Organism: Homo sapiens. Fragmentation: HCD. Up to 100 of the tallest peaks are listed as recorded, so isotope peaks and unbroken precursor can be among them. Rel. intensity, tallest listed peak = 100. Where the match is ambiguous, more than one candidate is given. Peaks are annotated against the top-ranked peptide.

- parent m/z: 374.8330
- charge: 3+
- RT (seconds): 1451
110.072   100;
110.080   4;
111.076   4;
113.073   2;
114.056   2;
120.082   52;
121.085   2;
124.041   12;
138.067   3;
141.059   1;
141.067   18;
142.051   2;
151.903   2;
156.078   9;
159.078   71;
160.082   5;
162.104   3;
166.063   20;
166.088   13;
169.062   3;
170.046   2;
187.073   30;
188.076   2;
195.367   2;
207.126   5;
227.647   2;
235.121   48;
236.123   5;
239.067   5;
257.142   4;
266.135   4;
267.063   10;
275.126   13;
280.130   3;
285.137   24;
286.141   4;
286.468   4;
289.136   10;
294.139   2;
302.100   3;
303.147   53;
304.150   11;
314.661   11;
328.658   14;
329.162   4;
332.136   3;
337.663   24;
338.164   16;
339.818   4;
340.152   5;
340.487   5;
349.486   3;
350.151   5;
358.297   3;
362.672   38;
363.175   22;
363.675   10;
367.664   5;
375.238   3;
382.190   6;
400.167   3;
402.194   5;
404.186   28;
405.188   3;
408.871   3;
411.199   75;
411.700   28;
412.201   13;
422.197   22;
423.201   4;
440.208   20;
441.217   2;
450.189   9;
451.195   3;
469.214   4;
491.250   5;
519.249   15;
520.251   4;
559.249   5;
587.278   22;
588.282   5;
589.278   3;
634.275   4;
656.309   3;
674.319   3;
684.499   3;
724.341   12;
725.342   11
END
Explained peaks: 166.09 is y1 +F, 303.15 is y2 +H, 440.21 is y3 +H, 587.28 is y4 +F, 294.14 is y4²⁺, 724.34 is y5 +H, 362.67 is y5²⁺, 411.20 is y6²⁺ +P, 187.07 is b2 +DA, 302.10 is b3 +D, 285.14 is y2-H2O, 422.20 is y3-H2O, 169.06 is b2-H2O, 159.08 is a2, 207.13 is PH-CO internal, 235.12 is PH internal, 275.13 is HH internal, 350.15 is DPH internal, 382.19 is PHF internal, 519.25 is PHFH internal, 656.31 is PHFHH internal, 110.07 is immonium H, 120.08 is immonium F, 111.08 is immonium H+i, 121.09 is immonium F+i, 160.08 is a2+i, 188.08 is b2+i, 236.12 is PH internal+i, 286.14 is y2-H2O+i, 304.15 is y2+i, 363.18 is y5²⁺+i, 363.68 is y5²⁺+2i, 411.70 is y6²⁺+i, 412.20 is y6²⁺+2i, 423.20 is y3-H2O+i, 520.25 is PHFH internal+i, 588.28 is y4+i, 725.34 is y5+i
Top candidate: DADPHFHHF
Probability: 99%
Also possible: n/a
Mods: none | Chemical formula: C52H63N15O14 | Error: +8.3 ppm | Intensity explained: 71% | Cleavages seen: 7 of 8